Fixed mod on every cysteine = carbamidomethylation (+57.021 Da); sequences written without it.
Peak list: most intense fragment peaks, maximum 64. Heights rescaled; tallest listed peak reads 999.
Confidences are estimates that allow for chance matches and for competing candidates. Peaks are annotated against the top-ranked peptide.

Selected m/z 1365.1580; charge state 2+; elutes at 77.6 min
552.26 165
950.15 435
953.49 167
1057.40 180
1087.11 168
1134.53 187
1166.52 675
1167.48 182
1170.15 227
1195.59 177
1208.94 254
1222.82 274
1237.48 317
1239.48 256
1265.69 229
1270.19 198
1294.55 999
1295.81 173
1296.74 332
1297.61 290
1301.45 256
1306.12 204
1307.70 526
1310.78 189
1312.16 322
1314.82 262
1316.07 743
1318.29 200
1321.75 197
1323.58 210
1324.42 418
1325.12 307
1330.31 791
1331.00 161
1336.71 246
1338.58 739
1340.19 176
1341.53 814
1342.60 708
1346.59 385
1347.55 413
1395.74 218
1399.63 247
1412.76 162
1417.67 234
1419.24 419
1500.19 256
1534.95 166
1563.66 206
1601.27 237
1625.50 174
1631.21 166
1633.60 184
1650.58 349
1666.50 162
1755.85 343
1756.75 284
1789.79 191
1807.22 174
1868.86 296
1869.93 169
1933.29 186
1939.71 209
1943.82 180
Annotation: 953.49 = y9, 1166.52 = y11 +NV, 1237.48 = y12 +A, 1294.55 = y13 +G, 1395.74 = y14 +T, 1755.85 = y17 +CEA, 1868.86 = y18 +L, 1134.53 = b11, 1563.66 = b16, 1417.67 = b14-H2O, 1167.48 = y11 M+1, 1756.75 = y17 M+1, 1869.93 = y18 M+1
Best match: ISSVNAMSALCEATGANVSEVSYAIGK 90%
Formula: C114H189N31O42S2; Calculated monoisotopic mass: 2728.3048 Da; Intensity explained: 22%; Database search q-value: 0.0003; Residues whose order the peaks leave open: I1-A9, E12-A13, N17-V18, S19-K27

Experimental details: The proteins were cleaved with trypsin. The peptide ions were fragmented by CID. Expect fragment mass errors of up to 0.5 m/z.